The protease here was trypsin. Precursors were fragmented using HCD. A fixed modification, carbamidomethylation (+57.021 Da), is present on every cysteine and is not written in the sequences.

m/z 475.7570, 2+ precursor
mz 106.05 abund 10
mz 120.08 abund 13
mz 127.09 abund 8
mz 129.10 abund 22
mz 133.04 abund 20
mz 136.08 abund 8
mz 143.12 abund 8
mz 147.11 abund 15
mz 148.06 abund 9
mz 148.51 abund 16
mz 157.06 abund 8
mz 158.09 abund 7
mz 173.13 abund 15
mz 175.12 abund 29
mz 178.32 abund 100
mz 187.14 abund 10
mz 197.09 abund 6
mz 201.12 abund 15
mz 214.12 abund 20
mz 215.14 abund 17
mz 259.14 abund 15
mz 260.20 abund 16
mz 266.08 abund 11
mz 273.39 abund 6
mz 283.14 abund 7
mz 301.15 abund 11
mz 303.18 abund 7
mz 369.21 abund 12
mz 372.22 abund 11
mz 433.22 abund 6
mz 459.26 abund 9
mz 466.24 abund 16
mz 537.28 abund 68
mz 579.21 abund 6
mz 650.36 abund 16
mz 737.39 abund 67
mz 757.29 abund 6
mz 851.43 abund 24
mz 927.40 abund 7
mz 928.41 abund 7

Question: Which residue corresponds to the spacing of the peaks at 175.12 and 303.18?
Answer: Gap: 128.06 | Match: glutamine (Q) | Residue mass: 128.06

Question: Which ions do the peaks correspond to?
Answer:
175.12  y1
303.18  y2
466.24  y3
537.28  y4
650.36  y5
737.39  y6
851.43  y7
214.12  b2
301.15  b3
158.09  y1-17
197.09  b2-17
283.14  b3-18
173.13  int(SI-28)
201.12  int(SI)
136.08  Y immonium

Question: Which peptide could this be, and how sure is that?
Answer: VNSIAYQR - 99%

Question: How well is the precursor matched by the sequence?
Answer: Expected m/z 475.7563; deviation +1.4 ppm.

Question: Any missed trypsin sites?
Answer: The peptide contains none.